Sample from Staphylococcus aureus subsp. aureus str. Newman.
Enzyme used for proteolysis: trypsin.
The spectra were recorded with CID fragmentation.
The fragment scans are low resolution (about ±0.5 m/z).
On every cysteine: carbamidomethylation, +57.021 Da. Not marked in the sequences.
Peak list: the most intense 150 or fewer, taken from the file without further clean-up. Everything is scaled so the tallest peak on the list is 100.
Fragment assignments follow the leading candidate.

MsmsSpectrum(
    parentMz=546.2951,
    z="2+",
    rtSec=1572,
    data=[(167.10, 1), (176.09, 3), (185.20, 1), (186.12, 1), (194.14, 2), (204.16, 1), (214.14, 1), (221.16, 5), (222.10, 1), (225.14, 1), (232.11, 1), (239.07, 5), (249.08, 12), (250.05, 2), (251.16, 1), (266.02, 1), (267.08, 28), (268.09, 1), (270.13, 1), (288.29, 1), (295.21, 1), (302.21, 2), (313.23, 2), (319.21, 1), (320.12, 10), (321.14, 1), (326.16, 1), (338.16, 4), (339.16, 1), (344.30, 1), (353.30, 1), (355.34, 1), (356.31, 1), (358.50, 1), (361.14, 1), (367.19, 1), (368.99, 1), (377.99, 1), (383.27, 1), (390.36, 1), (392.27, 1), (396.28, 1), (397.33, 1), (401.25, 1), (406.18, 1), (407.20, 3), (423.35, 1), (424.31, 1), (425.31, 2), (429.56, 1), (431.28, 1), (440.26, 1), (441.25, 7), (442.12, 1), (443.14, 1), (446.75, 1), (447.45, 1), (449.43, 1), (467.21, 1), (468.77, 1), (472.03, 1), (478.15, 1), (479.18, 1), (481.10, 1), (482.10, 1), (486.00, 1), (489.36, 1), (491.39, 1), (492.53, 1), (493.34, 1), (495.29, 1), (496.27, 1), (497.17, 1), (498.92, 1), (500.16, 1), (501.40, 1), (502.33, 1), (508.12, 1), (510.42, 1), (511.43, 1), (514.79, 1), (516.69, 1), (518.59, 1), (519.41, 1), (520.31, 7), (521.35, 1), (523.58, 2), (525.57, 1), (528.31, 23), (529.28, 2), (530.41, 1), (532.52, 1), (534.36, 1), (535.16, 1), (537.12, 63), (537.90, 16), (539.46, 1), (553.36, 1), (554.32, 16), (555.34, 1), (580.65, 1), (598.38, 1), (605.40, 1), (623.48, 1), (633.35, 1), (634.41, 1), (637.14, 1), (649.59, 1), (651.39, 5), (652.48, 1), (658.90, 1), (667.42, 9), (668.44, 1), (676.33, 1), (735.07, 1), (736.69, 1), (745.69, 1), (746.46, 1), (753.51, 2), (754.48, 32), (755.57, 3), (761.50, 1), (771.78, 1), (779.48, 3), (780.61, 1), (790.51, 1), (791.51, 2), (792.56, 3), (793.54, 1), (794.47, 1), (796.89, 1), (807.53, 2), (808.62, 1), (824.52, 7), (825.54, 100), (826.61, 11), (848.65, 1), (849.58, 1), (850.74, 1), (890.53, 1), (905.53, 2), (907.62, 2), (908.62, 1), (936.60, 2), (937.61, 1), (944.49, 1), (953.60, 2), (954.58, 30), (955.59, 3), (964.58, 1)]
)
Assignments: 239.07 a2, 249.08 b2-H2O, 267.08 b2, 313.23 y2, 320.12 b3-H2O, 338.16 b3, 407.20 b4-H2O, 425.31 b4, 441.25 y3, 442.12 y3 13C, 520.31 b5-H2O, 521.35 b5-H2O 13C, 537.12 parent-H2O^2, 554.32 y4, 555.34 y4 13C, 651.39 b6, 652.48 b6 13C, 667.42 y5, 668.44 y5 13C, 754.48 y6, 755.57 y6 13C, 779.48 b7, 780.61 b7 13C, 825.54 y7, 826.61 y7 13C, 954.58 y8, 955.59 y8 13C
Leading candidate: HEASIIQQR[+10.0083] [very strong, 99%]
Mods: a heavy SILAC label on R9
Elemental formula: C39[13C]6H76N12[15N]4O15
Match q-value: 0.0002
From protein: Translation initiation factor IF-2 (infB, A6QGG8)
Protein positions: 476-484
Protein's organism: Staphylococcus aureus
Precursor neutral mass: 1090.576 Da